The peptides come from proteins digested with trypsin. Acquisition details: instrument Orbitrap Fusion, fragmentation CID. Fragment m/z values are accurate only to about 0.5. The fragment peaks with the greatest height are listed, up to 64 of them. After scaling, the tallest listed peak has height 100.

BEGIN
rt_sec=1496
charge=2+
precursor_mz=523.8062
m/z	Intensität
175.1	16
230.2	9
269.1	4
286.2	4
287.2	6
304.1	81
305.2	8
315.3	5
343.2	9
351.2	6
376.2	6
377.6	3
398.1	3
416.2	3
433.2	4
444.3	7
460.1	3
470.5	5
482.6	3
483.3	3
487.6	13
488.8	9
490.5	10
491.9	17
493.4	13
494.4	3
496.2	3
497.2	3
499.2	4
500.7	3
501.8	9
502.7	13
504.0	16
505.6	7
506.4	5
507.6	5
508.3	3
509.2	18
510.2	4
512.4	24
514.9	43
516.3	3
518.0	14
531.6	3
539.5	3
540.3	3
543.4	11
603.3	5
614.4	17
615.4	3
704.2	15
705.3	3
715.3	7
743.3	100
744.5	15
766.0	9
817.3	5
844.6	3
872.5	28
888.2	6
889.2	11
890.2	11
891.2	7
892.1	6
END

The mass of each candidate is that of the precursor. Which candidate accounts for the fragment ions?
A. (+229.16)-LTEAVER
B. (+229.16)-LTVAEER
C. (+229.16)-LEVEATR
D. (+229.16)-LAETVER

Answer: B ((+229.16)-LTVAEER).

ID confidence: firm, 99%
Labelled peaks:
* 175.1 = y1 +R
* 304.1 = y2 +E
* 433.2 = y3 +E
* 603.3 = y5 +VA
* 704.2 = y6 +T
* 343.2 = b1 +(+229.16)-L
* 444.3 = b2 +T
* 543.4 = b3 +V
* 614.4 = b4 +A
* 743.3 = b5 +E
* 872.5 = b6 +E
* 286.2 = y2-18
* 287.2 = y2-17
* 315.3 = a1
* 514.9 = parent-18(2+)
* 615.4 = b4 M+1
* 705.3 = y6 M+1
* 744.5 = b5 M+1